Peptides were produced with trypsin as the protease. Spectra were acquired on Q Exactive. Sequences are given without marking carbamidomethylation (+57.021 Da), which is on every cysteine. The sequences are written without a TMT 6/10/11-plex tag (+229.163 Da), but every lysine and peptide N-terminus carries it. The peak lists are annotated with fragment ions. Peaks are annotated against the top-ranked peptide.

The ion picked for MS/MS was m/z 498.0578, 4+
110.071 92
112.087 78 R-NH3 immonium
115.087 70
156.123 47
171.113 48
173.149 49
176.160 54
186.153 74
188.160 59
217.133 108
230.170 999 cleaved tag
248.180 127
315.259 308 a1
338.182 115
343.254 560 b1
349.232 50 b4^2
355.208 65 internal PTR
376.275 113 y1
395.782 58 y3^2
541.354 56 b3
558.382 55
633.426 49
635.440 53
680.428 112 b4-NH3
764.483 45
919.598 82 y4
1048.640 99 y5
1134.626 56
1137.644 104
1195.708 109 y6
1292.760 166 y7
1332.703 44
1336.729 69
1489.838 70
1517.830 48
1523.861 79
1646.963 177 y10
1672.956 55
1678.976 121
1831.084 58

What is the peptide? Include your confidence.
IPTRPFEEGKK (99%)

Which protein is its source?
Golgi reassembly-stacking protein 2 (GORASP2, Q9H8Y8), residues 202 to 212.

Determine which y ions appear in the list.
y1, y3, y4, y5, y6, y7 and y10.